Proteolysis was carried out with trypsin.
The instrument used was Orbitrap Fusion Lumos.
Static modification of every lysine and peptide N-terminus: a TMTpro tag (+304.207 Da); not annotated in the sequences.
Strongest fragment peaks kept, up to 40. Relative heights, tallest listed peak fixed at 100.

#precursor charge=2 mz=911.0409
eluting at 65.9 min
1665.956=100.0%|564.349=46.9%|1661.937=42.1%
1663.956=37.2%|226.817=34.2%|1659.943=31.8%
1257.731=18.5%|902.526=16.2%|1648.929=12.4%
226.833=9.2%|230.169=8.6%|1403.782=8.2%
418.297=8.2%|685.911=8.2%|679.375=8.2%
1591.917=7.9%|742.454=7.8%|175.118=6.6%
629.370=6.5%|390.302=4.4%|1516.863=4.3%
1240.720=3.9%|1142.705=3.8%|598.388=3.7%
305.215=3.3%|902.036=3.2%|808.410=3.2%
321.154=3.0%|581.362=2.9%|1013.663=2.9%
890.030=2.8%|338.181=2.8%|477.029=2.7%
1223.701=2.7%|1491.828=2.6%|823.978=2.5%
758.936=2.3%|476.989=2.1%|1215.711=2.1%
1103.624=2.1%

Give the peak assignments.
y1 +R: 175.118
y2 +Y: 338.181
y4 +LI: 564.349
y5 +D: 679.375
y7 +KE: 1240.720
y8 +Y: 1403.782
b1 +L: 418.297
b2 +Y: 581.362
b3 +K: 1013.663
b4 +E: 1142.705
b5 +D: 1257.731
b5^2: 629.370
b6^2 +L: 685.911
b7^2 +I: 742.454
b8^2 +Y: 823.978
y2-17: 321.154
y7-17: 1223.701
a1: 390.302
precursor-18^2: 902.036
precursor-17^2: 902.526
tag ion: 305.215

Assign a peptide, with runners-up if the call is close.
LYKEDLIYR
P(correct): 99%

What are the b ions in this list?
b1, b2, b3, b4, b5, b6, b7 and b8.